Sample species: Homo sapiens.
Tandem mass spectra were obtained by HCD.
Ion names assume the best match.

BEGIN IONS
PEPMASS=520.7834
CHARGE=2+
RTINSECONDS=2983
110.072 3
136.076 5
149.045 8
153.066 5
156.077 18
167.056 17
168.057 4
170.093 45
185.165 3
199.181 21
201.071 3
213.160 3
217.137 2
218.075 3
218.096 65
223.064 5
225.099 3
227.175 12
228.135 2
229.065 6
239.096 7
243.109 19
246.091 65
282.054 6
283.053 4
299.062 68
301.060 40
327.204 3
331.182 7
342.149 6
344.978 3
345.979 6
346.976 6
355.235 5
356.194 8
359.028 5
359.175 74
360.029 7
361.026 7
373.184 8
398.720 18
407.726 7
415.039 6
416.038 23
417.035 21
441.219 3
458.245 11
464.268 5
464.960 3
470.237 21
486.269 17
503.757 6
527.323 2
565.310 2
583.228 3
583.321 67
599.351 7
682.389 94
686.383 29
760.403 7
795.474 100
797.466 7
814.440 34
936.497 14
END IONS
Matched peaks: 156.077 [y1]; 243.109 [y2]; 356.194 [y3]; 470.237 [y4]; 583.321 [y5]; 682.389 [y6]; 795.474 [y7]; 246.091 [b2]; 359.175 [b3]; 458.245 [b4]; 225.099 [y2-H2O]; 565.310 [y5-H2O]; 229.065 [b2-NH3]; 342.149 [b3-NH3]; 441.219 [b4-NH3]; 218.096 [a2]; 331.182 [a3]; 185.165 [internal LV-CO]; 213.160 [internal LV]; 228.135 [internal LN]; 327.204 [internal VLN]; 110.072 [H immonium]
Peptide: NMLVLNLSH
Reliability: near certain
PTMs: none | Elemental formula: C45H77N13O13S | Error: +3.6 ppm | Explained intensity: 53% | Cleavages seen: 7 of 8 | Taxon: Homo sapiens | Order taken from the database: N1-M2